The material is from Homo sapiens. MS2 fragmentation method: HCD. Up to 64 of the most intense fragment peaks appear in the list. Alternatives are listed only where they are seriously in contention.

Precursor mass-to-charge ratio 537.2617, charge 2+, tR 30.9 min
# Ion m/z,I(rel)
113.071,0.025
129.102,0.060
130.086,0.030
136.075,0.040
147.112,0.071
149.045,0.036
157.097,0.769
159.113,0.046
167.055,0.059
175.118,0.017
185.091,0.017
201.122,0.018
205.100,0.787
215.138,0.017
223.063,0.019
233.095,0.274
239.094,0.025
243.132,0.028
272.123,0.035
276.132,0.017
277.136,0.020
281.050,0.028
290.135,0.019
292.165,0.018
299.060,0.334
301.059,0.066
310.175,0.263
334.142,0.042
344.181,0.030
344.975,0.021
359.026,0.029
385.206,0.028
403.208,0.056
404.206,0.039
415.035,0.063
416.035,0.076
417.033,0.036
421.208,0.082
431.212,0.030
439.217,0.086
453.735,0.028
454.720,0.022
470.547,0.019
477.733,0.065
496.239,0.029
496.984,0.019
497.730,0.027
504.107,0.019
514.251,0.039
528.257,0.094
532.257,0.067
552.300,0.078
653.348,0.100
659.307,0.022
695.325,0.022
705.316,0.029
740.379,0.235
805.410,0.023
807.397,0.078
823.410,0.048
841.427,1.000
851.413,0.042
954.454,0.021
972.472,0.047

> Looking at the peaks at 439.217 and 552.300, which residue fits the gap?
A difference of 113.083 is observed; it matches leucine or isoleucine (L/I), residue mass 113.084.

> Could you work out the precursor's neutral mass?
1072.509 Da, where the mass equals 2 times (m/z − 1.00728).

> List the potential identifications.
TMTSTLEYK, 0.99

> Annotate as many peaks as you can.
{"y(1)": 147.112, "y(2)": 310.175, "y(3)": 439.217, "y(4)": 552.300, "y(5)": 653.348, "y(6)": 740.379, "y(7)": 841.427, "y(8)": 972.472, "b(2)": 233.095, "b(3)": 334.142, "y(1)-H2O": 129.102, "y(1)-NH3": 130.086, "y(2)-H2O": 292.165, "y(3)-H2O": 421.208, "y(7)-H2O": 823.410, "y(8)-H2O": 954.454, "y(8)-H2O^2+": 477.733, "a(2)": 205.100, "prec-H2O^2+": 528.257, "internal TL": 215.138, "internal LE": 243.132, "internal TST-H2O": 272.123, "internal TST": 290.135, "internal TLE": 344.181, "internal STLE": 431.212, "imm. Y": 136.075}

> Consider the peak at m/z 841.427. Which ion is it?
The ion observed at m/z 841.427 is y(7). It represents the last 7 residues (TSTLEYK), charge 1+.

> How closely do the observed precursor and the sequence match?
With a calculated m/z of 537.2628, the error comes to -2.1 ppm.

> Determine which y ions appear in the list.
y1, y2, y3, y4, y5, y6, y7 and y8.